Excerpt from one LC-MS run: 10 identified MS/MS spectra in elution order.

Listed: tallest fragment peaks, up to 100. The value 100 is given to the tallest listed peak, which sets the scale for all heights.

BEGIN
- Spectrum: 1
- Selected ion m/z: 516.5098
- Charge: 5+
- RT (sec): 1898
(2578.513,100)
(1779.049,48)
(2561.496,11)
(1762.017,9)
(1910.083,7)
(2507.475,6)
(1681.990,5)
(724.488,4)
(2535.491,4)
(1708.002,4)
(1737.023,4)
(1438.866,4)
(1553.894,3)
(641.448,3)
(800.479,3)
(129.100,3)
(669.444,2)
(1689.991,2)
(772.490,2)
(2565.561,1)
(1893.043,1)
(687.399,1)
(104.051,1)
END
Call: AKRVTIMPKDIQLARRIRGERA (very likely)
Observed mass: 2577.513 Da
Assigned peaks: 104.051 (immonium M), 641.448 (a6), 669.444 (b6), 800.479 (b7), 1438.866 (y12), 1553.894 (y13), 1681.990 (y14), 1762.017 (y15-NH3), 1779.049 (y15), 1893.043 (y16-NH3), 1910.083 (y16), 2507.475 (y21), 2578.513 (p)

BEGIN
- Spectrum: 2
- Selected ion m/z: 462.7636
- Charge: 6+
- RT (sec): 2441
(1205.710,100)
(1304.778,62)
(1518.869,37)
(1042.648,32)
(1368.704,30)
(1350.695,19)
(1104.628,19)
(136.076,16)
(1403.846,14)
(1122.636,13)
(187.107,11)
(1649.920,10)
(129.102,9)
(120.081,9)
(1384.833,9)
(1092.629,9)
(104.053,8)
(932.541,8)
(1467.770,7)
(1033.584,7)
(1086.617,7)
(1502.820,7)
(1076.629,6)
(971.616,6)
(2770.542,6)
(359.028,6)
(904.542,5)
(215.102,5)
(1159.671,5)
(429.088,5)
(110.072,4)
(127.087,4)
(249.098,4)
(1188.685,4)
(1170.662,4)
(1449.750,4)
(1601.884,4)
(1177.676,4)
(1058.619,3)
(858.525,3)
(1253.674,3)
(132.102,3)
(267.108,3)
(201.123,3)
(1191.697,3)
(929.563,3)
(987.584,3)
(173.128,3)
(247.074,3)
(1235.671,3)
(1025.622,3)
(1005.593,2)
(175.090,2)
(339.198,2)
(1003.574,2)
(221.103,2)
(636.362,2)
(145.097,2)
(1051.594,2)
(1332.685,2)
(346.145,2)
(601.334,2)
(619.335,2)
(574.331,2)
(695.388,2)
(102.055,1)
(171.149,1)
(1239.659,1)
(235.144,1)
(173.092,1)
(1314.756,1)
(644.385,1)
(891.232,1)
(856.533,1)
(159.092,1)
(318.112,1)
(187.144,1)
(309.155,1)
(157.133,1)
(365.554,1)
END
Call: EHAKRKTVTAMDVVYALKRQGRTL (near certain)
Observed mass: 2770.538 Da
Assigned peaks: 102.055 (a1), 104.053 (immonium M), 110.072 (immonium H), 132.102 (y1), 136.076 (immonium Y), 145.097 (TA-CO internal), 173.092 (TA internal), 173.128 (TV-CO internal), 187.107 (DV-CO internal), 201.123 (TV internal), 215.102 (DV internal), 247.074 (MD internal), 249.098 (b2-H2O), 267.108 (b2), 318.112 (AMD internal), 346.145 (MDV internal), 574.331 (y5), 644.385 (y11-NH3^2), 858.525 (y7), 932.541 (b8-H2O), 971.616 (y8), 1025.622 (y9-NH3), 1033.584 (b9-H2O), 1042.648 (y9), 1051.594 (b9), 1104.628 (b10-H2O), 1122.636 (b10), 1188.685 (y10-NH3), 1205.710 (y10), 1235.671 (b11-H2O), 1253.674 (b11), 1304.778 (y11), 1350.695 (b12-H2O), 1368.704 (b12), 1403.846 (y12), 1449.750 (b13-H2O), 1467.770 (b13), 1518.869 (y13), 1649.920 (y14)

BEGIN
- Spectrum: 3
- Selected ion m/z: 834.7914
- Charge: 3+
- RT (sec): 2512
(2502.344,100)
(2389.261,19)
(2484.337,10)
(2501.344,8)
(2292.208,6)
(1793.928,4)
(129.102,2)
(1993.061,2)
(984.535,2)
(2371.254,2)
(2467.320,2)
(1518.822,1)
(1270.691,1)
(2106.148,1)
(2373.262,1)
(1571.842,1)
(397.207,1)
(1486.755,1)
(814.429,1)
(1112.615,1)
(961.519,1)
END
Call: LPGELAKHAVSEGTKAVTKYTSSK (very likely)
Observed mass: 2501.352 Da
Assigned peaks: 129.102 (y1-H2O), 397.207 (b4), 814.429 (y7), 961.519 (y18^2), 984.535 (y9), 1112.615 (y10), 1270.691 (y12), 1486.755 (y14), 1518.822 (b15), 1571.842 (b16-H2O), 1793.928 (y17), 1993.061 (y19), 2106.148 (y20), 2292.208 (y22), 2371.254 (y23-H2O), 2389.261 (y23), 2502.344 (p)

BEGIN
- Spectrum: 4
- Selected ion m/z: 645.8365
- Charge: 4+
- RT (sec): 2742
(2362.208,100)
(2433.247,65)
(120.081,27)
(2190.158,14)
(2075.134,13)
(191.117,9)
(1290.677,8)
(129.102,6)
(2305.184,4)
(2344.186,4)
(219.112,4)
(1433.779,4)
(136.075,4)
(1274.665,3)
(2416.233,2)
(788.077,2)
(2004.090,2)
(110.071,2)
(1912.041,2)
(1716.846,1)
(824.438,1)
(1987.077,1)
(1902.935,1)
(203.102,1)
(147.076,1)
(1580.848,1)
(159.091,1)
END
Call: FAGDDAPRAVFPSIVGRPRHQGVM (very likely)
Observed mass: 2579.317 Da
Assigned peaks: 110.071 (immonium H), 120.081 (immonium F), 191.117 (a2), 219.112 (b2), 788.077 (y22^3), 1433.779 (y13), 1580.848 (y14), 1987.077 (y18-NH3), 2004.090 (y18), 2075.134 (y19), 2190.158 (y20), 2305.184 (y21), 2344.186 (y22-H2O), 2362.208 (y22), 2416.233 (y23-NH3), 2433.247 (y23)

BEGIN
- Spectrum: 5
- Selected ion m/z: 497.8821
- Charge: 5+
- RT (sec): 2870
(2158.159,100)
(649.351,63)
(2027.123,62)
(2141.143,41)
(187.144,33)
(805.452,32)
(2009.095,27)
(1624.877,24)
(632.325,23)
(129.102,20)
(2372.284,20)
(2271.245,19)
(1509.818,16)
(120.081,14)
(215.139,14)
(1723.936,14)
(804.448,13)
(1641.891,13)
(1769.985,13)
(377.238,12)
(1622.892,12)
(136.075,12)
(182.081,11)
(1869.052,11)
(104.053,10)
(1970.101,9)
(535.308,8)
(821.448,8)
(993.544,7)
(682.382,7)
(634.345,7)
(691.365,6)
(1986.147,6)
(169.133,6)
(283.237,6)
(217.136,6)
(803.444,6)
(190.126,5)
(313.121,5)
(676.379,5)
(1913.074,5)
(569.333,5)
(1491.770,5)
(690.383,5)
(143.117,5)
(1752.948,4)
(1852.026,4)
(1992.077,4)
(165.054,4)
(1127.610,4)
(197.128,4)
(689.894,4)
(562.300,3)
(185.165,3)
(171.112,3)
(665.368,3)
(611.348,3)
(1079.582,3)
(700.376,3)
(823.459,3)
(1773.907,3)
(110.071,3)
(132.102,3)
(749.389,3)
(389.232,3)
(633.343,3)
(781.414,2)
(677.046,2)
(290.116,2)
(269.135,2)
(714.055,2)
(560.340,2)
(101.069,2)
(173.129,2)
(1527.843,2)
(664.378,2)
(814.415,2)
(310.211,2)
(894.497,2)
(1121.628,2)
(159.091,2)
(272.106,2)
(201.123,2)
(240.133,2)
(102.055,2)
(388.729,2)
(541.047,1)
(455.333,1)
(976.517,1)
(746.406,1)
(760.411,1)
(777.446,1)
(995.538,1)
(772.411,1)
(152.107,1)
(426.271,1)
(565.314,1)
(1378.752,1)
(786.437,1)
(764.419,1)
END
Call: ITIMGTVKPNANRIVLDFRRGN (very likely)
From protein: Galectin-3 (Lgals3, P16110)
Observed mass: 2484.374 Da
Assigned peaks: 104.053 (immonium M), 120.081 (immonium F), 173.129 (TV-CO internal), 187.144 (a2), 197.128 (b2-H2O), 201.123 (TV internal), 215.139 (b2), 272.106 (MGT-H2O internal), 290.116 (MGT internal), 310.211 (b3-H2O), 426.271 (TVKP internal), 632.325 (y5-NH3), 649.351 (y5), 676.379 (y18^3), 821.448 (y14^2), 1079.582 (y19^2), 1127.610 (y20-NH3^2), 1378.752 (b13-H2O), 1624.877 (y14-NH3), 1641.891 (y14), 1752.948 (y15-NH3), 1769.985 (y15), 1852.026 (y16-NH3), 1869.052 (y16), 1970.101 (y17), 2009.095 (y18-H2O), 2027.123 (y18), 2141.143 (y19-NH3), 2158.159 (y19), 2271.245 (y20), 2372.284 (y21)

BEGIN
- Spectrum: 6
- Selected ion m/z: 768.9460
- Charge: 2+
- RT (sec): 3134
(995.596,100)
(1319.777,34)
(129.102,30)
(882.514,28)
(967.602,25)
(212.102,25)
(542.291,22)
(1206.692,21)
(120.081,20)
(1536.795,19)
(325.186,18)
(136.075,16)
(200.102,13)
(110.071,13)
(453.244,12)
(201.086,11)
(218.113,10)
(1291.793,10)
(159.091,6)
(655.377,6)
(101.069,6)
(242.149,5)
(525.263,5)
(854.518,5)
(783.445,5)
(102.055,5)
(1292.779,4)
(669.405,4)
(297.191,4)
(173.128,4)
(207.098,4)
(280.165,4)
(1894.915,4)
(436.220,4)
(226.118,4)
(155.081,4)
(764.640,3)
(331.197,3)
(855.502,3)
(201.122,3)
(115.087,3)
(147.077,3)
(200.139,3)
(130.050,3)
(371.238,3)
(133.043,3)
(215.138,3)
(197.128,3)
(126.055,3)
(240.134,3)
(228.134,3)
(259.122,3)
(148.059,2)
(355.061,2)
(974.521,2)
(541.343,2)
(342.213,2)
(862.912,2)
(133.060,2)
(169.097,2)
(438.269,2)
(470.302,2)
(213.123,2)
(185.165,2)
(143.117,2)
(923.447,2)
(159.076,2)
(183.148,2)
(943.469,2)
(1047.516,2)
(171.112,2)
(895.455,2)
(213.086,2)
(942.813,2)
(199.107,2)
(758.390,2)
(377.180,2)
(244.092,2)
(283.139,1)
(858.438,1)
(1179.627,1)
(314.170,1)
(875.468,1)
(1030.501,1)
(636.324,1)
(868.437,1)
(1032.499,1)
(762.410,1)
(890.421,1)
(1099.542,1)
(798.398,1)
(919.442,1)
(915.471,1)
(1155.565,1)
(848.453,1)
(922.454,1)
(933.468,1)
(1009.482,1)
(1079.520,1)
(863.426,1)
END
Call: RVTIAQGGVLPNIQA (near certain)
Observed mass: 1535.877 Da
Assigned peaks: 101.069 (immonium Q), 173.128 (VT-CO internal), 197.128 (TI-H2O internal), 200.102 (y2-H2O), 200.139 (NI-CO internal), 201.086 (y2-NH3), 201.122 (VT internal), 212.102 (PN internal), 215.138 (TI internal), 218.113 (y2), 228.134 (NI internal), 242.149 (IQ internal), 314.170 (y3-NH3), 325.186 (LPN internal), 331.197 (y3), 438.269 (LPNI internal), 453.244 (PNIQ internal), 470.302 (b4), 525.263 (y5-NH3), 541.343 (b5), 542.291 (y5), 655.377 (y6), 669.405 (b6), 783.445 (b8), 854.518 (a9), 882.514 (b9), 967.602 (a10), 995.596 (b10), 1206.692 (b12), 1319.777 (b13)

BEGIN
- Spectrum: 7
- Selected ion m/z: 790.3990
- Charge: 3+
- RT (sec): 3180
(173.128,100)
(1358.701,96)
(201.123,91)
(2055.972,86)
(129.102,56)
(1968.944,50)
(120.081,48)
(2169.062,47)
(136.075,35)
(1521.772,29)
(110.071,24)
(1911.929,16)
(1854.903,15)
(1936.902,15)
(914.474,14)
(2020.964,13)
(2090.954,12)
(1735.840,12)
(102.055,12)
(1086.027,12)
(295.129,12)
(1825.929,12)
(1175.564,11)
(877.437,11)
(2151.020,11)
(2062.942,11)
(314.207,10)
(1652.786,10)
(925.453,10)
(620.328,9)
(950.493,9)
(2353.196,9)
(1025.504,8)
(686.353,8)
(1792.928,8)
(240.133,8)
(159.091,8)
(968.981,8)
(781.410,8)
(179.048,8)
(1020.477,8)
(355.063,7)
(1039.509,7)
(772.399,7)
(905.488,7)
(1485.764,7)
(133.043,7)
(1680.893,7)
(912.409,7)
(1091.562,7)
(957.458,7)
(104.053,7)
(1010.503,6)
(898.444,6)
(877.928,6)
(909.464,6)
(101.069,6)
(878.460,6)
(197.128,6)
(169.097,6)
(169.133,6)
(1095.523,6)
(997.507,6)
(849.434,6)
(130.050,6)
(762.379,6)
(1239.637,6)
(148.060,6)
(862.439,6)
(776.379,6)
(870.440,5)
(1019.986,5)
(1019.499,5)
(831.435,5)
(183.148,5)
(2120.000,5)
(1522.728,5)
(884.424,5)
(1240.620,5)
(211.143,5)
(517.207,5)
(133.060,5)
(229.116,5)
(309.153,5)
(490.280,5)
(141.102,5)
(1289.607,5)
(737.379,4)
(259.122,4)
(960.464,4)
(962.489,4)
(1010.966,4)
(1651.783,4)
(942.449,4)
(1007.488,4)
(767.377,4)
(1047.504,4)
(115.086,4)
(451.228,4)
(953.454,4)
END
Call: TVLSGGTTMYPGIADRMQKEIT (near certain)
Observed mass: 2368.175 Da
Assigned peaks: 102.055 (y1-H2O), 104.053 (immonium M), 136.075 (immonium Y), 173.128 (a2), 201.123 (b2), 314.207 (b3), 490.280 (y4), 877.437 (y15^2), 905.488 (y7), 1019.499 (y19-H2O^2), 1019.986 (y19-NH3^2), 1091.562 (y9), 1358.701 (y12), 1521.772 (y13), 1652.786 (y14), 1735.840 (y15-H2O), 1854.903 (y16), 1911.929 (y17), 1968.944 (y18), 2055.972 (y19), 2120.000 (b20-NH3), 2151.020 (y20-H2O), 2169.062 (y20)

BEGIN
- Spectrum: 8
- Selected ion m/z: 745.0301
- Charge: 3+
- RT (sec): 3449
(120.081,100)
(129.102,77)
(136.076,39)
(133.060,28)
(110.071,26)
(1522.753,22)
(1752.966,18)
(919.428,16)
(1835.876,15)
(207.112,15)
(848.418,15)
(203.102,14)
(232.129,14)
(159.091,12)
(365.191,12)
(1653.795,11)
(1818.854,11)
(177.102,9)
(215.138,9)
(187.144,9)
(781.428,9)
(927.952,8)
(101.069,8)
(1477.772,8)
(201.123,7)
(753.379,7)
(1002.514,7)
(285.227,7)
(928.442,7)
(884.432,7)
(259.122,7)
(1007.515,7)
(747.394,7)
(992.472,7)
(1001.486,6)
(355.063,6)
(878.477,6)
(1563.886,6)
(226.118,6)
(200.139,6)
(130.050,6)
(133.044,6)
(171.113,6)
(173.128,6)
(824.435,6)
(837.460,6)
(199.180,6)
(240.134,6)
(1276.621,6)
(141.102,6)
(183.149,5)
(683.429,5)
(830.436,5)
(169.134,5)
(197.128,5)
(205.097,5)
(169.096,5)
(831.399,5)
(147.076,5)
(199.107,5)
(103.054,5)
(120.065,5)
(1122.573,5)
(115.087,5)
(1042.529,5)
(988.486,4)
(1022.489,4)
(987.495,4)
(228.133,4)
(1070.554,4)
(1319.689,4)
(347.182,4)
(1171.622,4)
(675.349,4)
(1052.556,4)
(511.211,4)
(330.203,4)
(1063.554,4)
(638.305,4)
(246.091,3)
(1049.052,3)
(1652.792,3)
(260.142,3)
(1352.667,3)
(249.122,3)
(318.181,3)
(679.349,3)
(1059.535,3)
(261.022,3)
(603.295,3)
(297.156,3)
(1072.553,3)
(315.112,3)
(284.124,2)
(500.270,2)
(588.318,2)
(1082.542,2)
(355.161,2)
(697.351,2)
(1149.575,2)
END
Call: QVHPDTGISSKAMGIMNSFVN (near certain)
Observed mass: 2232.068 Da
Assigned peaks: 101.069 (a1), 110.071 (immonium H), 120.081 (immonium F), 133.060 (y1), 200.139 (a2), 228.133 (b2), 232.129 (y2), 347.182 (b3-H2O), 365.191 (b3), 753.379 (b15-NH3^2), 831.399 (b8-NH3), 848.418 (b8), 884.432 (b17^2), 919.428 (b18-NH3^2), 927.952 (b18^2), 992.472 (b19-H2O^2), 1001.486 (b19^2), 1022.489 (b10), 1352.667 (b13), 1522.753 (b15), 1653.795 (b16)

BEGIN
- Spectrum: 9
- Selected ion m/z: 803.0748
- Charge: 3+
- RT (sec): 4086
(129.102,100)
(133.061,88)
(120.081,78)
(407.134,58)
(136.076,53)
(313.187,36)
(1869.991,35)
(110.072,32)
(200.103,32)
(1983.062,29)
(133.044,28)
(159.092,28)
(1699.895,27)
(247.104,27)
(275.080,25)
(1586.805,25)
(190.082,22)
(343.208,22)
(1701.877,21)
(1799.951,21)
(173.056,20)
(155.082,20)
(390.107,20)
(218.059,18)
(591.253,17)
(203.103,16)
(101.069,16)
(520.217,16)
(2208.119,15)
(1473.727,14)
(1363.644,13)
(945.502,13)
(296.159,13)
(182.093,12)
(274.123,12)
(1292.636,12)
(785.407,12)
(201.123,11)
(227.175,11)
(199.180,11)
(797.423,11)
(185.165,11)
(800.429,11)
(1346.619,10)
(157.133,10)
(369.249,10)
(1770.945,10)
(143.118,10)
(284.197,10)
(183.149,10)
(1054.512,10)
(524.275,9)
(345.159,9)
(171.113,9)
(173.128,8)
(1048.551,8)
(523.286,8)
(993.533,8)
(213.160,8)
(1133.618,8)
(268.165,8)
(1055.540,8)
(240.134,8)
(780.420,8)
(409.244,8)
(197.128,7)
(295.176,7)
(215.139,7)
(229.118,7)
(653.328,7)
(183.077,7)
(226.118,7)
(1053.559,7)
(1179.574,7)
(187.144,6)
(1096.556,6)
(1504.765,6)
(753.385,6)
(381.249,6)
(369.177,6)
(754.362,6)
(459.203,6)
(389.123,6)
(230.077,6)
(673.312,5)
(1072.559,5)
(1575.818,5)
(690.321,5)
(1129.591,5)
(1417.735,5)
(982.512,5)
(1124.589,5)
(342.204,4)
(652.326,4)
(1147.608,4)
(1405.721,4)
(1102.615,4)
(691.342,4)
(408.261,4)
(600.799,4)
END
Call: QAILDETKGDYEKILVALC[+57.0215]GGN (very likely)
From protein: Annexin A1 (Anxa1, P10107)
Observed mass: 2406.203 Da
Assigned peaks: 133.044 (immonium C(cam)), 133.061 (y1), 136.076 (immonium Y), 143.118 (VA-CO internal), 171.113 (VA internal), 173.056 (y2-NH3), 182.093 (b2-H2O), 183.077 (b2-NH3), 185.165 (LV-CO internal), 190.082 (y2), 199.180 (IL-CO internal), 200.103 (b2), 201.123 (LD-CO internal), 213.160 (LV internal), 218.059 (C[+57.0215]G internal), 227.175 (IL internal), 229.118 (LD internal), 230.077 (y3-NH3), 247.104 (y3), 274.123 (LC[+57.0215] internal), 275.080 (C[+57.0215]GG internal), 284.197 (LVA internal), 295.176 (b3-H2O), 296.159 (b3-NH3), 313.187 (b3), 342.204 (ILD internal), 345.159 (ALC[+57.0215] internal), 389.123 (y4-H2O), 390.107 (y4-NH3), 407.134 (y4), 408.261 (b4-H2O), 409.244 (b4-NH3), 520.217 (y5), 523.286 (b5-H2O), 524.275 (b5-NH3), 591.253 (y6), 652.326 (b6-H2O), 673.312 (b12-H2O^2), 690.321 (y7), 753.385 (b7-H2O), 754.362 (b7-NH3), 1054.512 (b10-NH3), 1072.559 (b19-NH3^2), 1346.619 (b12-NH3), 1363.644 (b12), 1473.727 (b13-H2O), 1586.805 (b14-H2O), 1699.895 (b15-H2O), 1799.951 (b16-NH3), 1869.991 (b17-H2O), 2208.119 (y20)

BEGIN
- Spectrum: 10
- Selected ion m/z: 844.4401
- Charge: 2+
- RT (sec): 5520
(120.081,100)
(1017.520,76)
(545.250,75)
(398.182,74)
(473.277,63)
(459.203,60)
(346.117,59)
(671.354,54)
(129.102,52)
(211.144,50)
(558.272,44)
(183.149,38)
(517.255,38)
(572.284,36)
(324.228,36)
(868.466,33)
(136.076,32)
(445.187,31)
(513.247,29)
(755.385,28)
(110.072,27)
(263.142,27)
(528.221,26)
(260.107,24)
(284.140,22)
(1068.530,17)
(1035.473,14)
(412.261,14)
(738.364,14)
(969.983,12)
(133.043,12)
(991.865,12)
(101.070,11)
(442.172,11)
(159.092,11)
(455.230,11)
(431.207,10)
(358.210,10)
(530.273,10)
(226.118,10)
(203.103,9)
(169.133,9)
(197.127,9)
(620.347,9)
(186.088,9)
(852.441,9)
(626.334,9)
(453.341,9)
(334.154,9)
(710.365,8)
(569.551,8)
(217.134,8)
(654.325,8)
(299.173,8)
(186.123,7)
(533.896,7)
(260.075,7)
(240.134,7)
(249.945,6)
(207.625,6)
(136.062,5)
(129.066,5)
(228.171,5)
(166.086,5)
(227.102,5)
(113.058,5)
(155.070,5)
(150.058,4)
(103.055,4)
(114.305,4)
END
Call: VC[+57.0215]GQIIPWNFPLLM (near certain)
Observed mass: 1686.866 Da
Assigned peaks: 101.070 (immonium Q), 120.081 (immonium F), 133.043 (immonium C(cam)), 150.058 (y1), 159.092 (immonium W), 260.107 (b2), 263.142 (y2), 299.173 (GQI internal), 324.228 (IIP internal), 346.117 (C[+57.0215]GQ internal), 358.210 (FPL internal), 398.182 (PWN internal), 445.187 (b4), 459.203 (C[+57.0215]GQI internal), 473.277 (y4), 530.273 (a5), 545.250 (PWNF internal), 558.272 (b5), 620.347 (y5), 654.325 (b6-NH3), 671.354 (b6), 755.385 (PWNFPL internal), 1017.520 (y8), 1068.530 (b9)

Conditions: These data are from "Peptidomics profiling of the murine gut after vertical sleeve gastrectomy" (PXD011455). The material is from Mus musculus. Experimental condition: extract: 80% acetonitrile supernatant, HLB solid phase extraction, reduced and alkylated peptides. No digest: the peptides were measured without adding a protease. Run on Q Exactive.